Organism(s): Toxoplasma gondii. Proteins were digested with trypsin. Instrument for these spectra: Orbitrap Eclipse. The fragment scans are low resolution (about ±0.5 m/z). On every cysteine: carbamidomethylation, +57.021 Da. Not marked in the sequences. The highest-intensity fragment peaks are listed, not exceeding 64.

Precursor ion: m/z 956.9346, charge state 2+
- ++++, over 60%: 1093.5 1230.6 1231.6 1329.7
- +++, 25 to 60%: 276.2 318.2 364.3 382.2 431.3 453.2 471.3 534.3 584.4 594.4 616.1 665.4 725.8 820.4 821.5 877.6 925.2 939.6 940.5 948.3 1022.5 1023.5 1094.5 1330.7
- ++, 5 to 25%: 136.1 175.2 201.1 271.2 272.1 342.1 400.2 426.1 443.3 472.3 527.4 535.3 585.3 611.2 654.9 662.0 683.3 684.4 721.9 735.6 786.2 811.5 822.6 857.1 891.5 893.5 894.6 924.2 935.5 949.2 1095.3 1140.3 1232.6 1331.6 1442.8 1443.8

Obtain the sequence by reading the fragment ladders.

Precursor m/z = 956.9346, charge = 2+, neutral mass = 1911.855 Da.

y-ion ladder, read starting at the C-terminus, from H2O plus a proton (19.018):
y1 175.2: +156.2 = R
y2 276.2: +101.0 = T
y4 534.3: +258.1 = perhaps E + E
y? 820.4: +286.1 = a gap (residues unknown)
y? 935.5: +115.1 = D
y? 1022.5: +87.0 = S
y? 1093.5: +71.0 = A
y? 1230.6: +137.1 = H
y? 1329.7: +99.1 = V
y? 1442.8: +113.1 = L/I
Remaining mass between the last y ion and MH+: 470.1 = a gap (residues unknown)

With a proton (1.007) as the starting point, the b ladder from the N-terminus reads:
b2 201.1: +200.1 = possibly A + E, or L/I + S, or T + V
b3 272.1: +71.0 = A
b? 400.2: +128.1 = possibly K/Q, or A + G
b? 471.3: +71.1 = A
b? 584.4: +113.1 = L/I
b? 683.3: +98.9 = V
b? 891.5: +208.2 = possibly A + H

These singly charged ions give only part of the sequence: <200.1>A<128.1>ALVHASD<286.1><258.1>TR. Mass does not tell L from I, so L stands for either.

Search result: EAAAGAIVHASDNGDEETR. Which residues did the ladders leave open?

200.1: EA, 200.080 by calculation
128.1: AG, 128.059 by calculation
286.1: NGD, 286.091 by calculation
258.1: EE, 258.085 by calculation
Whole peptide: calculated 1911.856 Da, measured 1911.855.

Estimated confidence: confident
Annotated peaks: 175.2 y1 | 276.2 y2 | 534.3 y4 | 820.4 y7 | 935.5 y8 | 1022.5 y9 | 1093.5 y10 | 1230.6 y11 | 616.1 y11^2 | 1329.7 y12 | 1442.8 y13 | 721.9 y13^2 | 786.2 y15^2 | 821.5 y16^2 | 857.1 y17^2 | 201.1 b2 | 272.1 b3 | 400.2 b5 | 471.3 b6 | 584.4 b7 | 683.3 b8 | 891.5 b10 | 382.2 b5-H2O | 453.2 b6-H2O | 443.3 a6 | 665.4 b8-H2O or y12^2 | 948.3 precursor-H2O^2 | 472.3 b6 iso1 | 535.3 y4 iso1 | 1023.5 y9 iso1 | 1094.5 y10 iso1 | 1231.6 y11 iso1 | 1330.7 y12 iso1 | 1443.8 y13 iso1